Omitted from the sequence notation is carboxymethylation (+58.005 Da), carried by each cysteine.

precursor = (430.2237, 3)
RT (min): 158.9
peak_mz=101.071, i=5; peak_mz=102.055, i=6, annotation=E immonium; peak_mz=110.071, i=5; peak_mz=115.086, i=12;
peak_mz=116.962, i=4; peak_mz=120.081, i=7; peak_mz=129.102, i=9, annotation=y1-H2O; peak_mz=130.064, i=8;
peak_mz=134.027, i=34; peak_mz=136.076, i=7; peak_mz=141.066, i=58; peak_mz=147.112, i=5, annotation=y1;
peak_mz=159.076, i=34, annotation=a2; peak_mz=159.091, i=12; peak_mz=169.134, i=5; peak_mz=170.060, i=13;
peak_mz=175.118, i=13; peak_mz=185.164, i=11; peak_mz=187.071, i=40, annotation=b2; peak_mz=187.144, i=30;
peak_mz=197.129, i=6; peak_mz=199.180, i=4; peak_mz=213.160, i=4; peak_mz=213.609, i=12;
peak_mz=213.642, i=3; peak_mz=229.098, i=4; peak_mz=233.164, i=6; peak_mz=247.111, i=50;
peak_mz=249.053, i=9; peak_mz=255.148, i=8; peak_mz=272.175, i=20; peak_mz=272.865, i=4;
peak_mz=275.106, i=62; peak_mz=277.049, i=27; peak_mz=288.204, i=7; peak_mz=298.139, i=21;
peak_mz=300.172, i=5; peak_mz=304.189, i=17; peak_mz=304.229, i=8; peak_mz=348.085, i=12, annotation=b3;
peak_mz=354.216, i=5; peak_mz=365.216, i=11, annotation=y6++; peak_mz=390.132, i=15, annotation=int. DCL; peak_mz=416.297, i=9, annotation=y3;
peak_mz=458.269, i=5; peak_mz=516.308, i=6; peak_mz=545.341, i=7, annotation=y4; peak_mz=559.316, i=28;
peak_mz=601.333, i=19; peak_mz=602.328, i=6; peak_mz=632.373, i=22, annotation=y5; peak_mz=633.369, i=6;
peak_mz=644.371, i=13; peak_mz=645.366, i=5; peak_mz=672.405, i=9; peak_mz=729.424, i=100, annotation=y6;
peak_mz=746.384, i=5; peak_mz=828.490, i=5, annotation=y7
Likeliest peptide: ADCLVPSEIRK
Probability: 0.99
Formula: C54H93N15O19S | Theoretical neutral mass: 1287.6493 Da | Precursor mass error: -0.0 ppm | Backbone bonds with an ion: 8 of 10 | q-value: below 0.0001 | Order taken from the database: A1-D2, I9-R10

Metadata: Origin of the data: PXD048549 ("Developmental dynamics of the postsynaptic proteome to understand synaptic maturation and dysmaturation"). The study's record names Callithrix jacchus and Mus musculus. Sample details: health: normal; time: adult; extract: postsynaptic density fraction. Proteolytic enzyme: trypsin. Data were collected with HCD fragmentation on Q Exactive HF-X.